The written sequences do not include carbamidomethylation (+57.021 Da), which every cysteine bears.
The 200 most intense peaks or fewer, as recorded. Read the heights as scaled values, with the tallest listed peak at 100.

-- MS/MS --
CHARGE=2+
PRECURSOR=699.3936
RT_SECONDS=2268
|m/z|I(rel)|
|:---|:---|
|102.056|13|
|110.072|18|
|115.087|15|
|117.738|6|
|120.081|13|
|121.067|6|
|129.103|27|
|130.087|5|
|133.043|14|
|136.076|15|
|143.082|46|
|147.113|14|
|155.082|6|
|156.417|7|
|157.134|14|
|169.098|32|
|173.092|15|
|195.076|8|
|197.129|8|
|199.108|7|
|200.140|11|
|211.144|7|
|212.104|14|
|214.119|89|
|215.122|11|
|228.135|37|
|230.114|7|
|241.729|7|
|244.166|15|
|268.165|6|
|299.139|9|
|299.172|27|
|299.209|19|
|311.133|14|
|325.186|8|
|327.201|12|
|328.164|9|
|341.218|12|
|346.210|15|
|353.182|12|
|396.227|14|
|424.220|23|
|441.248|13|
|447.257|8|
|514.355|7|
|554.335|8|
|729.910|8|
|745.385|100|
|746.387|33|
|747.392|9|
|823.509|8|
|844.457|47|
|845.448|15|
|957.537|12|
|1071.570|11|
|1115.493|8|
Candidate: AAALNIVPNSTGAAK
ID confidence: 99%
Modified residues: none
Theoretical neutral mass: 1396.7674 Da
Intensity explained: 69%
Backbone bonds with an ion: 9 of 14
Observed mass: 1396.773 Da
Order not shown by the fragments: P8-S10, G12-A14
Fragment ions:
147.113  y1+
346.210  y4+
447.257  y5+
745.385  y8+
844.457  y9+
957.537  y10+
1071.570  y11+
143.082  b2+
214.119  b3+
327.201  b4+
441.248  b5+
554.335  b6+
129.103  y1-H2O+
130.087  y1-NH3+
200.140  y2-H2O+
424.220  b5-NH3+
115.087  a2+
299.209  a4+
197.129  internal VP
212.104  internal PN
228.135  internal LN
230.114  internal TGA
299.139  internal PNS
299.172  internal ALN
341.218  internal LNI
215.122  b3+ isotope
746.387  y8+ isotope
747.392  y8+ 2nd isotope
845.448  y9+ isotope

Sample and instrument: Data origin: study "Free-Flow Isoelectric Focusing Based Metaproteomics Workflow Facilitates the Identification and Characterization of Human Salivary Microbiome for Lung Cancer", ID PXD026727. Protein cleavage by trypsin. Instrument: Q Exactive Plus, HCD.